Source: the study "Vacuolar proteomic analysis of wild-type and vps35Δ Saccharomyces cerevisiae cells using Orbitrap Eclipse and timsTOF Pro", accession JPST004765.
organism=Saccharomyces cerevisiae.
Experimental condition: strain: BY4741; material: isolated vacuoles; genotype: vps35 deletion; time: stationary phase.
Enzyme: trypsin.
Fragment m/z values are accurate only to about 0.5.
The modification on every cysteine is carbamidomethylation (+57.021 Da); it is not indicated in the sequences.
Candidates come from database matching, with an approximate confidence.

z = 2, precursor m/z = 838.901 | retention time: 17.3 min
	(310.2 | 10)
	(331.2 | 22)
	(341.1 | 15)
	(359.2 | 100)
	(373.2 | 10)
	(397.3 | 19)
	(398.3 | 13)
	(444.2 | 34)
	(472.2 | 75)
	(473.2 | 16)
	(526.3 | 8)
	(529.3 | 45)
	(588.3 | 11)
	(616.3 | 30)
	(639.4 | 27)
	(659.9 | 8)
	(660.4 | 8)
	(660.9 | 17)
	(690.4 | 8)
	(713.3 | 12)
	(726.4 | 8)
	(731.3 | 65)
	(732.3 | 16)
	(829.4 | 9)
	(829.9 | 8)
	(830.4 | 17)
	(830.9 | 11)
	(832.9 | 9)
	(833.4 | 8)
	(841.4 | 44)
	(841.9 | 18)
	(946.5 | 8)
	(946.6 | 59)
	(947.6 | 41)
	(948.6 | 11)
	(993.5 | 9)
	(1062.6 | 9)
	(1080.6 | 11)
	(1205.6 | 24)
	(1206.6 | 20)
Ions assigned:
m/z 310.2: y(2) +YK
m/z 397.3: y(3) +S
m/z 526.3: y(4) +E
m/z 639.4: y(5) +L
m/z 946.6: y(8) +PPI
m/z 1205.6: y(11) +GSD
m/z 659.9: y(12)++ +I
m/z 359.2: b(4)
m/z 472.2: b(5) +I
m/z 529.3: b(6) +G
m/z 616.3: b(7) +S
m/z 731.3: b(8) +D
m/z 341.1: b(4)-H2O
m/z 713.3: b(8)-H2O
m/z 331.2: a(4)
m/z 444.2: a(5)
m/z 588.3: a(7)
m/z 829.9: precursor-H2O++
m/z 473.2: b(5) isotope
m/z 732.3: b(8) isotope
m/z 947.6: y(8) isotope
m/z 1206.6: y(11) isotope
Plausible peptides:
1. DGGEIGSDPPILESYK 99%
Elemental formula: C73H113N17O28
Theoretical neutral mass: 1675.7941 Da
Matched intensity: 74%
Observed mass: 1675.787 Da